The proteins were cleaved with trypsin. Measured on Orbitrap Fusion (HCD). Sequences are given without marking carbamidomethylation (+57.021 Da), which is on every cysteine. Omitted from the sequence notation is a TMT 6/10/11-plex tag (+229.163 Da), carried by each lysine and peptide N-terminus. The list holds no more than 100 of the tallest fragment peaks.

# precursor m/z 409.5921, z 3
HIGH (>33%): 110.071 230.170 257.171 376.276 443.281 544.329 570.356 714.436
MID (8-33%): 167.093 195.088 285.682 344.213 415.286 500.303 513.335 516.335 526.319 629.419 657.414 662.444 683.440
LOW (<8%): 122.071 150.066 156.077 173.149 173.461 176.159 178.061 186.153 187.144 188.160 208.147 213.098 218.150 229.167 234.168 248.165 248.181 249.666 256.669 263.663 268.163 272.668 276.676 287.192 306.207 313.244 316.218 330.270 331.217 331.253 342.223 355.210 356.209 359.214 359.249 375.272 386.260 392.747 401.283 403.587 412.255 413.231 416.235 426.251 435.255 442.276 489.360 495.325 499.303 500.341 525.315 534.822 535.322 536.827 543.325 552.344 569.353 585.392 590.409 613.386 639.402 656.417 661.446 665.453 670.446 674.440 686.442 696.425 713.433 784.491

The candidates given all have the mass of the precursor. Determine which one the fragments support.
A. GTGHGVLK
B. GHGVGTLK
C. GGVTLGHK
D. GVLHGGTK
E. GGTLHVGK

Choice C (GGVTLGHK).

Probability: 99%
Interpreted peaks: 376.276 (y1 +K), 513.335 (y2 +H), 257.171 (y2++), 570.356 (y3 +G), 285.682 (y3++), 683.440 (y4 +L), 342.223 (y4++), 784.491 (y5 +T), 392.747 (y5++), 287.192 (b1 +G), 344.213 (b2 +G), 443.281 (b3 +V), 544.329 (b4 +T), 657.414 (b5 +L), 714.436 (b6 +G), 426.251 (b7++ +H), 359.249 (y1-NH3), 495.325 (y2-H2O), 552.344 (y3-H2O), 526.319 (b4-H2O), 639.402 (b5-H2O), 696.425 (b6-H2O), 316.218 (a2), 415.286 (a3), 516.335 (a4), 629.419 (a5), 686.442 (a6), 403.587 (prec-H2O+++), 167.093 (int GH-CO), 195.088 (int GH), 110.071 (imm(H)), 230.170 (cleaved tag)